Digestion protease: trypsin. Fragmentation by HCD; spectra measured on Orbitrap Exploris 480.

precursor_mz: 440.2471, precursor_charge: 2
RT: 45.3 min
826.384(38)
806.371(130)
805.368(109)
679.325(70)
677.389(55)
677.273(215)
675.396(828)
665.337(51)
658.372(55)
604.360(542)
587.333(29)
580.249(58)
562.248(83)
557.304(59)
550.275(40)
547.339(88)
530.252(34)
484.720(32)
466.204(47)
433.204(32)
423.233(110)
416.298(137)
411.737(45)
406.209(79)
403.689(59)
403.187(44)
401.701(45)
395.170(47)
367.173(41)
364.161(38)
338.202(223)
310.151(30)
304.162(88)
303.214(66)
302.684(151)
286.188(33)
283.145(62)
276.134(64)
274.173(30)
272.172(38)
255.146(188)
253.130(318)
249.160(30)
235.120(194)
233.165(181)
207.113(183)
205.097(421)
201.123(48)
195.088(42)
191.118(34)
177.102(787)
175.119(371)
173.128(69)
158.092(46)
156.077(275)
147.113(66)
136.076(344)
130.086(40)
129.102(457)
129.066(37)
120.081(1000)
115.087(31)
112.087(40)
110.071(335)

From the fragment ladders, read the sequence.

A neutral mass of 878.480 Da follows from the precursor at m/z 440.2471 with charge 2+.

From the C-terminus, the y series, with water plus one proton (19.018) as its origin:
y1 175.119: +156.101 = R
y2 303.214: +128.095 = K
y3 416.298: +113.084 = L/I
y4 547.339: +131.041 = M
y5 604.360: +57.021 = G
y6 675.396: +71.036 = A
MH+ - last y ion: 204.09 = a gap, perhaps F + G

For the b series, read from the N-terminus and start from a proton (1.007):
b2 205.097: +204.090 = a gap, perhaps F + G
b3 276.134: +71.037 = A

What the steps support is [gap 204.090]AGMLKR; they leave the rest open. Mass does not tell L from I, so L stands for either.

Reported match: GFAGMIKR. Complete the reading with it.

204.090 = GF (calculated 204.090)
Whole peptide: calculated 878.480 Da, measured 878.480.

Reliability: 99%
Assigned peaks:
mz,ion
112.087,immonium R-NH3
120.081,immonium F
129.066,internal-AG
158.092,y(1)-NH3
175.119,y(1)
177.102,a(2)
205.097,b(2)
274.173,y(4)++
276.134,b(3)
286.188,y(2)-NH3
302.684,y(5)++
303.214,y(2)
338.202,y(6)++
411.737,y(7)++
416.298,y(3)
547.339,y(4)
587.333,y(5)-NH3
604.360,y(5)
658.372,y(6)-NH3
675.396,y(6)
Probable co-eluting peptide: LSFYKDEEER (3+), giving b(2) 201.123, y(2) 304.162, y(3) 433.204, y(4) 562.248, y(5) 677.273, y(6) 805.368